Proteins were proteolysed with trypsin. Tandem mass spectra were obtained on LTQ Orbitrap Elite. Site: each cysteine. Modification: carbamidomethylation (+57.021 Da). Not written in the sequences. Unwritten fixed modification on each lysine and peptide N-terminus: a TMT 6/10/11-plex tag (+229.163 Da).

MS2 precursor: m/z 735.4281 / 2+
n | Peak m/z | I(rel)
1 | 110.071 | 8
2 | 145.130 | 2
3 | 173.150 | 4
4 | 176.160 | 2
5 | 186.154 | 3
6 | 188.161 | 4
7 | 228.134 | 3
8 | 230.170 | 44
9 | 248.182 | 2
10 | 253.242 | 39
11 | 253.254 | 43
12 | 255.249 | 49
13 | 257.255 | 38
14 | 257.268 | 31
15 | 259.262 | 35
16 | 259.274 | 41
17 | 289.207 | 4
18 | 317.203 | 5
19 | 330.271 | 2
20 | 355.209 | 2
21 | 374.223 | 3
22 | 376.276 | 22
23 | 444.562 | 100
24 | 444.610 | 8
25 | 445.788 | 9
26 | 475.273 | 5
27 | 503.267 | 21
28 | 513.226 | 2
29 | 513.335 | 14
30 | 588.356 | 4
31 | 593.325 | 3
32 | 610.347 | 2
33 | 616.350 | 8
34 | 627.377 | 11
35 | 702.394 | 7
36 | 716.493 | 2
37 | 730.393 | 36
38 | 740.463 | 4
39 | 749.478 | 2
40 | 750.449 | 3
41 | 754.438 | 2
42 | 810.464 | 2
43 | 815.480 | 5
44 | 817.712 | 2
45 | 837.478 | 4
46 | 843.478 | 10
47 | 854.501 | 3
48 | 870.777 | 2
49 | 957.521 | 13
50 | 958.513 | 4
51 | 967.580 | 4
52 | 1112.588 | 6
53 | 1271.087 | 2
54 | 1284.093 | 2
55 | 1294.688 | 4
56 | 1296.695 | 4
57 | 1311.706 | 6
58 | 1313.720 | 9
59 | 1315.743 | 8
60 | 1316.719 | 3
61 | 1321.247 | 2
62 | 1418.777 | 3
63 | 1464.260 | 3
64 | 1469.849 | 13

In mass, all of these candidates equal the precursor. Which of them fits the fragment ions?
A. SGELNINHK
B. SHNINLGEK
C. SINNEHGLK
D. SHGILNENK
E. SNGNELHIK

A

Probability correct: 99%
Assigned peaks: 230.170 whole tag; 730.393 b5; 376.276 y1; 503.267 b3; 513.335 y2; 1469.849 prec; 957.521 b7; 627.377 y3; 843.478 b6; 616.350 b4; 110.071 imm H; 702.394 a5; 317.203 b1; 475.273 a3; 815.480 a6; 289.207 a1; 740.463 y4; 837.478 y5-NH3; 967.580 y6; 588.356 a4; 854.501 y5; 374.223 b2; 610.347 y3-NH3